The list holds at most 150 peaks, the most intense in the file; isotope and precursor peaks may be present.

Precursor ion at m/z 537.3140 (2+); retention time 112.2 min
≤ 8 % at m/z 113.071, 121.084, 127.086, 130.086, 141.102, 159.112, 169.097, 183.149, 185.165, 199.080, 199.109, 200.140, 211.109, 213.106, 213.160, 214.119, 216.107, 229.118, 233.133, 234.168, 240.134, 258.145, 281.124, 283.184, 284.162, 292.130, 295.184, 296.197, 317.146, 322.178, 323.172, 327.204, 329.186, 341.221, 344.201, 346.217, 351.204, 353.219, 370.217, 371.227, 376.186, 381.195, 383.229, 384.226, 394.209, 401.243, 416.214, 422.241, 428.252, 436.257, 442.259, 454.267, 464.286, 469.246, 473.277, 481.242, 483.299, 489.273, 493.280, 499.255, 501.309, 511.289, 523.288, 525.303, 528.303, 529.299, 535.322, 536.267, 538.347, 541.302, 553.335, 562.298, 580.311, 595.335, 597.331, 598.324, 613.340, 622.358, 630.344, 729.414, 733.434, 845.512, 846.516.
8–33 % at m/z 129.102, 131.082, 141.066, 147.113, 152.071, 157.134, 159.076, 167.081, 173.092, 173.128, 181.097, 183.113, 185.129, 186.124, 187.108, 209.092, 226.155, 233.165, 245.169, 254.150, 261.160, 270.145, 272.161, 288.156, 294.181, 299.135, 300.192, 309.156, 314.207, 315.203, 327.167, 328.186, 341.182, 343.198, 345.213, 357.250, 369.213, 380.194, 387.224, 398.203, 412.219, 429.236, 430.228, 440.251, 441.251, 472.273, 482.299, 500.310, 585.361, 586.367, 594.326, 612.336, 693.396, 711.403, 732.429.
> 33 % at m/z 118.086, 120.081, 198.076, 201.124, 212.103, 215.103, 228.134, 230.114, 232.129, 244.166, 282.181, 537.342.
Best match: ASAISVTVLNV
Estimated probability: 0.99
Molecular formula: C47H84N12O16 | Monoisotopic mass: 1072.6128 Da | Precursor error: +0.6 ppm | Taxon: Homo sapiens | Precursor neutral mass: 1072.613 Da
Fragment annotation: y1 118.086; a2 131.082; b2-18 141.066; b2 159.076; b3-18 212.103; b3-18 isotope 213.106; y2-18 214.119; y2-17 215.103; y2-17 isotope 216.107; b3 230.114; y2 232.129; y2 isotope 233.133; int SAI-18 254.150; int SVT-18 270.145; int SAI 272.161; int ISV-18 282.181; int ISV-18 isotope 283.184; int SVT 288.156; int TVL-18 296.197; int ISV 300.192; int TVL 314.207; a4 315.203; y3-18 327.204; y3-17 328.186; y3-17 isotope 329.186; b4 343.198; b4 isotope 344.201; y3 345.213; y3 isotope 346.217; int AISV 371.227; int SVTV 387.224; b5-18 412.219; int TVLN 428.252; b5 430.228; b6-18 511.289; b6 529.299; b7-18 612.336; b7-18 isotope 613.340; b7 630.344; b8-18 711.403; b8 729.414

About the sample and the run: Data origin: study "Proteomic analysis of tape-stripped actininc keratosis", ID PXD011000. Source species: Homo sapiens. Sample details: material: skin stratum corneum (tape strip); clinical group: actinic keratosis lesion. The enzyme used for digestion was trypsin. Peptides were fragmented with HCD and the spectra were recorded on Q Exactive.